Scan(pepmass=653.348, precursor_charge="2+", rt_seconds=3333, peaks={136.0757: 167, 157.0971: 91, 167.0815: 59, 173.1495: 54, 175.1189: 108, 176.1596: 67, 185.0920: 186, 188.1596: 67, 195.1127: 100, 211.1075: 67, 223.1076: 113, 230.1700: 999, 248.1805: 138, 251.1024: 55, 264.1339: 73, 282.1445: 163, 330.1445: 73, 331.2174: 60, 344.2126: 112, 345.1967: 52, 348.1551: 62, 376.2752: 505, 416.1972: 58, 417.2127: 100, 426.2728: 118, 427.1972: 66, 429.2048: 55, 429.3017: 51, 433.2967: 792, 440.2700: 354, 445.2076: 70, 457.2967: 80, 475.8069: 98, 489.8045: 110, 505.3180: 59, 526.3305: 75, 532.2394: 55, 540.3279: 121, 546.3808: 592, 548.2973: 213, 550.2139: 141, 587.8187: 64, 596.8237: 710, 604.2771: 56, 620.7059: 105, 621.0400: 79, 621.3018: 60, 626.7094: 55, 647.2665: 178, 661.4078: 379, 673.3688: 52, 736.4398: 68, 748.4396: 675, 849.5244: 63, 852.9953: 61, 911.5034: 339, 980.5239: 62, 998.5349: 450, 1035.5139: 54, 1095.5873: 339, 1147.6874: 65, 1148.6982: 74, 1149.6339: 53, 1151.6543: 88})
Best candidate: [Acetyl]-APPSYSDLGK[TMT6plex] (very strong, 99%)
Formula: C56[13C]4H93N12[15N]O19
Intensity explained: 73%
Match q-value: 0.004
Measured neutral mass: 1304.681 Da
Assigned peaks: {"Imm-Y": 136.0757, "internal-PS-CO": 157.0971, "internal-PS-H2O": 167.0815, "internal-PS": 185.0920, "internal-PP": 195.1127, "b2": 211.1075, "internal-SY-CO": 223.1076, "tag ion": 230.1700, "internal-SY": 251.1024, "internal-PPS-H2O": 264.1339, "internal-PPS": 282.1445, "internal-PSY-H2O": 330.1445, "internal-PSY": 348.1551, "y1": 376.2752, "y2": 433.2967, "internal-PPSY": 445.2076, "internal-PPSYS": 532.2394, "y3": 546.3808, "y8^2": 548.2973, "internal-PSYSD": 550.2139, "y9-H2O^2": 587.8187, "y9^2": 596.8237, "internal-PPSYSD": 647.2665, "y4": 661.4078, "y5": 748.4396, "y6": 911.5034, "y7-H2O": 980.5239, "y7": 998.5349, "y8": 1095.5873}

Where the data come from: The origin of the sample is Drosophila melanogaster. The sample: run type: fraction series; strain: w1118; material: thorax (skeletal muscle), male; mixed conditions: age 1 week and 8 weeks; fraction: 7. Proteins were cut into peptides with trypsin. Peptides were fragmented with HCD and the spectra were recorded on Orbitrap Fusion.